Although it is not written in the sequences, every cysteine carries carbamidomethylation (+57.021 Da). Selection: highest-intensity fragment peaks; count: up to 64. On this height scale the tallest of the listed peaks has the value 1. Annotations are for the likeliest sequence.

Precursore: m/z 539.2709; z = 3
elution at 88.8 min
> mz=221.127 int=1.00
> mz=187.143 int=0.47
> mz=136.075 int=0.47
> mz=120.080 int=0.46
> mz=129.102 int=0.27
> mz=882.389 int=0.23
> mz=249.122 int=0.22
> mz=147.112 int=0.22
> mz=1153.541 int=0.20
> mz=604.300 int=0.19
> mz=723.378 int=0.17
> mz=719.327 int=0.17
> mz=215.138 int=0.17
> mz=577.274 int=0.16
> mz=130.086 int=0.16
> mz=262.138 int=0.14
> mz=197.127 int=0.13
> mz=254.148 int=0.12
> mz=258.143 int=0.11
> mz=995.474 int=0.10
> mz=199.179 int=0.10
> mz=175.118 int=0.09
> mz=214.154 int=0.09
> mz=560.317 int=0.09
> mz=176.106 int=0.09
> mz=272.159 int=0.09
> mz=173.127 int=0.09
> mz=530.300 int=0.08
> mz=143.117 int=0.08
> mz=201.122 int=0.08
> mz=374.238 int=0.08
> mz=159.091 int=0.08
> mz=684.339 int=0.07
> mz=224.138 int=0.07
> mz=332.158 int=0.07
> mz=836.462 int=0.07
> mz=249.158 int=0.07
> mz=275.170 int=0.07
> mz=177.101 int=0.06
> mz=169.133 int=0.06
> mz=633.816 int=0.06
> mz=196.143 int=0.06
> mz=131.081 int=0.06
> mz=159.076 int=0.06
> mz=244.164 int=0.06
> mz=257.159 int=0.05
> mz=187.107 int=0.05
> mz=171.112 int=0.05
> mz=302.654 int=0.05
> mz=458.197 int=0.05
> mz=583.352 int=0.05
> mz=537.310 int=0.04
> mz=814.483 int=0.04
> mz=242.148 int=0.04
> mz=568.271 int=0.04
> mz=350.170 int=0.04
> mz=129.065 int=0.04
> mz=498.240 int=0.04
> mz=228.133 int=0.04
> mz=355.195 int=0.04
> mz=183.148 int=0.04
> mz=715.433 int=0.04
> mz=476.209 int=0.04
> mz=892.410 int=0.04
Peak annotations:
147.112  y1 +K
262.138  y2 +D
604.300  y5 +ARD
302.654  y5 2+
719.327  y6 +D
882.389  y7 +Y
995.474  y8 +L
498.240  y8 2+
1153.541  y10 +GT
577.274  y10 2+
633.816  y11 2+ +L
684.339  y12 2+ +T
249.122  b2 +TF
350.170  b3 +T
129.102  y1-H2O
130.086  y1-NH3
568.271  y10-H2O 2+
332.158  b3-H2O
221.127  a2
131.081  int(GT-CO)
143.117  int(LG-CO)
159.076  int(GT)
171.112  int(LG)
187.143  int(TL-CO)
197.127  int(TL-H2O)
215.138  int(TL)
254.148  int(TLG-H2O)
272.159  int(TLG)
458.197  int(DARD)
120.080  immonium F
136.075  immonium Y
Peptide: TFTLGTLYDARDDK
P(correct): 0.99
Formula: C71H110N18O25 | Explained intensity: 72% | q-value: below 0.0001 | From protein: Neoverrucotoxin subunit beta-like (LOC115571480, A0A671Y352) | Protein positions: 15-28 | Neutral mass: 1614.791 Da | Residues whose order the peaks leave open: T1-F2, G5-T6, A10-D12
Further peaks fit a co-eluting peptide: QLIYWVQK [z=2] - b2 242.148, y2 275.170, y3 374.238, y4 560.317, y5 723.378, y6 836.462

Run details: Taxonomy: Sparus aurata. Conditions of this sample: material: skin mucus; treatment: hypoxia. The peptides come from proteins digested with trypsin. MS/MS acquired on Q Exactive.